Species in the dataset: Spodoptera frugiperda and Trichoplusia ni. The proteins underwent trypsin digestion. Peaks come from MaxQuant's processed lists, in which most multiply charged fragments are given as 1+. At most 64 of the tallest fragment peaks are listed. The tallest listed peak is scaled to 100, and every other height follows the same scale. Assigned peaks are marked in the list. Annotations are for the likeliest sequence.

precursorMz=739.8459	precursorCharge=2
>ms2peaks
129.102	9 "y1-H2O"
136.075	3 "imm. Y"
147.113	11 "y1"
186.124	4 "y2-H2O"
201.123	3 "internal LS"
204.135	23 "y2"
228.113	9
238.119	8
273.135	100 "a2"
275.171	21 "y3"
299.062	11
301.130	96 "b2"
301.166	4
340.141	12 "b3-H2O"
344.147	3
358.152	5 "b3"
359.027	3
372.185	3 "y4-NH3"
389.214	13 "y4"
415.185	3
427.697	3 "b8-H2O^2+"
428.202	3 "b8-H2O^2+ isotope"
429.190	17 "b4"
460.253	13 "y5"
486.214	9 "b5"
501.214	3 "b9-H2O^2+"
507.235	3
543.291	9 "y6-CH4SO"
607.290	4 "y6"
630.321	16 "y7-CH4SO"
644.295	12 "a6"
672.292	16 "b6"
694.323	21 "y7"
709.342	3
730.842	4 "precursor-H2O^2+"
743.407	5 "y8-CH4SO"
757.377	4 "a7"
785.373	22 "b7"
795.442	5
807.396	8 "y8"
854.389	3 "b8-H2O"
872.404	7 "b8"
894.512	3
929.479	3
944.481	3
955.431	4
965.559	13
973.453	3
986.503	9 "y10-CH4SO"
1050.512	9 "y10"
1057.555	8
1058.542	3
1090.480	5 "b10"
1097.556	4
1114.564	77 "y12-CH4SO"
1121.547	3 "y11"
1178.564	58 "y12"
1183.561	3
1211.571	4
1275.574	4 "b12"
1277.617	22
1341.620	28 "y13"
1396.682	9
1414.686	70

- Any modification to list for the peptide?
  Yes; oxidation on M9.

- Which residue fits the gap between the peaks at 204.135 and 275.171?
  Gap 71.036: alanine (A), residue mass 71.037.

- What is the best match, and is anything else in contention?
  HYGAGWLSM(ox)ANAGK
Confidence: very high, 99%

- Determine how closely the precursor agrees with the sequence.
  The calculated m/z comes out at 739.8459, for an error of 0.0 ppm.

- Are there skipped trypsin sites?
  None present.

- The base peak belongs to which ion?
  The signal at m/z 273.135 corresponds to a2, namely the first 2 residues (HY), charge 1+, minus CO.